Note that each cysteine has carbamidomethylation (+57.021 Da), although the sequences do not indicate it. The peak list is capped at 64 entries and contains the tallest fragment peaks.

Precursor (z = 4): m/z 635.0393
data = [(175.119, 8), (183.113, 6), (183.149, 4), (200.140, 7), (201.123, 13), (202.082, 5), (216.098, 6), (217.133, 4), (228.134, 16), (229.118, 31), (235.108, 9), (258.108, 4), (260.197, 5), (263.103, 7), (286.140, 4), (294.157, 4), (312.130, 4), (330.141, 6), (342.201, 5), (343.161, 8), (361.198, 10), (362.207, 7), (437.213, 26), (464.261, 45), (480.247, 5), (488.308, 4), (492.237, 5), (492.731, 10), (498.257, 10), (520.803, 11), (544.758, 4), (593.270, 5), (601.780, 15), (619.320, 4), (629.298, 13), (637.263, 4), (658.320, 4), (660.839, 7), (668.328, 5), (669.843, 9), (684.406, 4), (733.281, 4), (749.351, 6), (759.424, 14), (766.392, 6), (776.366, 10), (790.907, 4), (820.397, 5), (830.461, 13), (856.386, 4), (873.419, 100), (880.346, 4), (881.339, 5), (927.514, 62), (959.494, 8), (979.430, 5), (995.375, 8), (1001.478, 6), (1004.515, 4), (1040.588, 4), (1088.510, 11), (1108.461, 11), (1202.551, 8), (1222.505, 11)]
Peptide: GGLDFMKDDENINSQPFMHWR, 99%
Modifications: none
Monoisotopic mass: 2536.1264 Da
Share of listed intensity explained: 57%
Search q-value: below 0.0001
Stretches of unproven order: G1-L3, F5-E10
Peaks accounted for:
  175.119 y1
  200.140 a3
  201.123 int LD-28
  202.082 int NS
  216.098 int SQ
  228.134 b3
  229.118 int LD
  235.108 int DF-28
  263.103 int DF
  286.140 int GLD
  312.130 int NSQ-18
  330.141 int NSQ
  343.161 b4
  361.198 y2
  437.213 y6^2
  480.247 y3-18
  492.731 y7-17^2
  498.257 y3
  544.758 y8^2
  593.270 y9-17^2
  601.780 y9^2
  629.298 y4
  658.320 y10^2
  776.366 y5
  856.386 y6-17
  873.419 y6
  1001.478 y7
  1088.510 y8
  1108.461 b10
  1202.551 y9
  1222.505 b11

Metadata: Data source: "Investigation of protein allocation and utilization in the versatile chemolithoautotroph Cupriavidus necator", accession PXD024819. The sample derives from Cupriavidus necator H16. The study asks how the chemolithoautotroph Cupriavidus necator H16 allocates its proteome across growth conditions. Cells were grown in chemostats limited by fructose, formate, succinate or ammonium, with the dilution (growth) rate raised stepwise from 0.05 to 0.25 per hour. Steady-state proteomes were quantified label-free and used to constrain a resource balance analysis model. Conditions of this sample: strain: H16 (DSM 428); genome: GCA_000009285.2; material: whole cells; setting: chemostat steady state; medium: minimal medium, ammonium limitation (fructose carbon source); dilution rate: 0.20 per hour. Proteolysis: trypsin. Fragmentation was carried out by HCD, with Q Exactive HF as the instrument.